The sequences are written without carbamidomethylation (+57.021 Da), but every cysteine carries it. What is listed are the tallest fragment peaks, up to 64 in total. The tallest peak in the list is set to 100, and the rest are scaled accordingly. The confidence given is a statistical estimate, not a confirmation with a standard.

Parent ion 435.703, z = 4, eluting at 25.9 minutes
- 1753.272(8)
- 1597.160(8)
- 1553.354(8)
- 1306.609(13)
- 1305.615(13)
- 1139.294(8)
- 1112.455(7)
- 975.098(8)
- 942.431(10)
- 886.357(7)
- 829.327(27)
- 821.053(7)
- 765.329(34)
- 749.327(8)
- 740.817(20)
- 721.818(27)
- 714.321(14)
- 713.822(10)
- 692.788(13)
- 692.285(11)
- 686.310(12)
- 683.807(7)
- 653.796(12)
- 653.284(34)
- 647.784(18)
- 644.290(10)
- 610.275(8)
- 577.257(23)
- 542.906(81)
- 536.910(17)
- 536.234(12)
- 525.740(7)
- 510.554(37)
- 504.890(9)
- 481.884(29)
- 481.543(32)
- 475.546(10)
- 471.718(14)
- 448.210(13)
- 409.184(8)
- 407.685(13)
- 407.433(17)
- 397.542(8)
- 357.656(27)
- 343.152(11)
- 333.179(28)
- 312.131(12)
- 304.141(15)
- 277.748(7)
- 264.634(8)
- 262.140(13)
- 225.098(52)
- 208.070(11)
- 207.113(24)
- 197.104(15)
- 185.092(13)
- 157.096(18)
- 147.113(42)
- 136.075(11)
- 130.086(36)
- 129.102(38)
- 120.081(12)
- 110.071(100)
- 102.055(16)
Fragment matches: y1 = 147.113, y2 = 262.140, y3 = 333.179, y4 = 448.210, y5 = 577.257, y6 2+ = 357.656, y7 = 829.327, y8 = 942.431, y8 2+ = 471.718, y9 2+ = 536.234, y11 2+ = 653.284, y12 2+ = 721.818, y12 3+ = 481.543, y13 2+ = 765.329, y13 3+ = 510.554, y14 3+ = 542.906, y14 4+ = 407.433, y1-H2O = 129.102, y1-NH3 = 130.086, y11-H2O 2+ = 644.290, internal PS-CO = 157.096, internal PS = 185.092, internal SH-CO = 197.104, internal SH = 225.098, internal SHS = 312.131, internal PSHS = 409.184, immonium E = 102.055, immonium H = 110.071, immonium F = 120.081, y14 4+ iso1 = 407.685
Peptide: LPSHSFEIDHEDADK, 99%
Monoisotopic mass: 1738.7798 Da
Matched intensity: 68%
Source protein: Dedicator of cytokinesis protein 10 (DOCK10, Q96BY6)
Protein's organism: Homo sapiens
Neutral mass: 1738.783 Da
Order not shown by the fragments: S5-F6

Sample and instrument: Origin (species): Homo sapiens. Protease for the digest: trypsin. Fragmentation technique: HCD.